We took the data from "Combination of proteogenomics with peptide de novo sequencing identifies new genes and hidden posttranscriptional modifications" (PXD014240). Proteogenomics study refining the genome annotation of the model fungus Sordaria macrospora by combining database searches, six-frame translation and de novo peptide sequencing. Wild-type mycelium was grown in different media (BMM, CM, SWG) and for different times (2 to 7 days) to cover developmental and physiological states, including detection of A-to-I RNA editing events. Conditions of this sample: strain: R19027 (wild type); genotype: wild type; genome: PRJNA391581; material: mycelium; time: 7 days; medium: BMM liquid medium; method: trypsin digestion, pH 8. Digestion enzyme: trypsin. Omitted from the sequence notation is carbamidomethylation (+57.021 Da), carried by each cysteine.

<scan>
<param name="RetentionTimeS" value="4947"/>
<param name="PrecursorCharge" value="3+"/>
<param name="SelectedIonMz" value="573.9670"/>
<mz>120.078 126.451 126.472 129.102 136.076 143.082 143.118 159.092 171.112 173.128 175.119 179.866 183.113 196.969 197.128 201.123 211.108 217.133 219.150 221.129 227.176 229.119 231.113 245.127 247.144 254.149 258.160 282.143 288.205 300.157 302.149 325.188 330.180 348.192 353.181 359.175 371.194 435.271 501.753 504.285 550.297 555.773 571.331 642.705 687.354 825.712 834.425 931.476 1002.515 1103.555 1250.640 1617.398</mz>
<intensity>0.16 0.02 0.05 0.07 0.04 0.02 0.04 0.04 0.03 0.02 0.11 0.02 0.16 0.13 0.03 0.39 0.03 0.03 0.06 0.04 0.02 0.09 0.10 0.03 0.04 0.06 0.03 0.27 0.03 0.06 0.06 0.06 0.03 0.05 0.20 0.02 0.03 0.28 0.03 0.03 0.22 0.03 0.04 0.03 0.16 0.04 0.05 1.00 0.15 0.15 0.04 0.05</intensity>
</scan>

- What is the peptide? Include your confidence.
  EVAAVFTAPFHN[Deamidated]FLR [0.99]

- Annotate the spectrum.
  y1 175.119
y2 288.205
y3 435.271
y4 550.297
y5 687.354
y6 834.425
y7 931.476
y8 1002.515
y8++ 501.753
y9 1103.555
y10 1250.640
b2 229.119
b3 300.157
b4 371.194
b2-H2O 211.108
b3-H2O 282.143
b4-H2O 353.181
a2 201.123
internal AA 143.082
internal VA-CO 143.118
internal VA 171.112
internal PF-CO 217.133
internal VF-CO 219.150
internal PF 245.127
internal VF 247.144
internal VFT-H2O 330.180
internal VFT 348.192

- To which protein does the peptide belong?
  Nudix hydrolase domain-containing protein (SMACR_02994, A0A8S8ZYE7), residues 255 to 269.

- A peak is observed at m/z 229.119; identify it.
  The signal at m/z 229.119 is annotated b2: the first 2 residues (EV), charge 1+.

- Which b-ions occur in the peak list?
  b2, b3 and b4.